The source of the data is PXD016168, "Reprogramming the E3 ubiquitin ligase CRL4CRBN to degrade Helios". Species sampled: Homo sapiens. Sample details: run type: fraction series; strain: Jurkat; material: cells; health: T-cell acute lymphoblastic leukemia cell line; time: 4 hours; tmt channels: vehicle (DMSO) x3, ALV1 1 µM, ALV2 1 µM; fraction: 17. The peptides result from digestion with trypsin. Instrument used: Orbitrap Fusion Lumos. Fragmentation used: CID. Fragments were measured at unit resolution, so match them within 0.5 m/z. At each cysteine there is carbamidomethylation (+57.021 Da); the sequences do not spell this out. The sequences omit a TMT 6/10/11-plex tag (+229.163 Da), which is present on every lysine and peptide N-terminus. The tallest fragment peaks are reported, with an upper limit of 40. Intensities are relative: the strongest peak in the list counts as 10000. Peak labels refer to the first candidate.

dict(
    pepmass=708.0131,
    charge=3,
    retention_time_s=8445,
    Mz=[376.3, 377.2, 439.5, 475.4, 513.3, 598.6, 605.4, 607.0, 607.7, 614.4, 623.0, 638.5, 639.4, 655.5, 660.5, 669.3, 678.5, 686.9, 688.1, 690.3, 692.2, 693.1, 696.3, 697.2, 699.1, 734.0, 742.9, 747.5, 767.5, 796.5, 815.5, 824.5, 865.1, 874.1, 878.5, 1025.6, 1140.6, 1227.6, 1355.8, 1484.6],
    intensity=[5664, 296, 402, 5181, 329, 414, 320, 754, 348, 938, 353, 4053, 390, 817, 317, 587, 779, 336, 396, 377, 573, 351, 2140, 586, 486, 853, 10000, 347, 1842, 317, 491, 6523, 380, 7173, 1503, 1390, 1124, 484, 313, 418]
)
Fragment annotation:
- y(1) +K, 376.3
- y(2) +V, 475.4
- y(3) +Y, 638.5
- y(4) +E, 767.5
- y(8)^2+, 623.0
- b(4), 747.5
- b(5) +M, 878.5
- b(6) +F, 1025.6
- b(6)^2+, 513.3
- b(7) +D, 1140.6
- b(8) +S, 1227.6
- b(9) +Q, 1355.8
- b(9)^2+, 678.5
- b(10) +E, 1484.6
- b(10)^2+, 742.9
- b(11)^2+ +Y, 824.5
- b(12)^2+ +V, 874.1
- b(8)-18^2+, 605.4
- b(10)-18^2+, 734.0
- b(11)-18^2+, 815.5
- b(12)-18^2+, 865.1
- b(3)-18 or b(8)^2+, 614.4
- y(1) M+1, 377.2
- y(3) M+1, 639.4
Candidates:
1) ICEDMFDSQEYVK (0.99)
Elemental formula: C87[13C]8H146N18[15N]2O30S2
Precursor error: +0.5 ppm
Protein match: E3 SUMO-protein ligase ZNF451 (ZNF451, Q9Y4E5)
Protein positions: 610-622
Species: Homo sapiens
Order taken from the database: I1-D4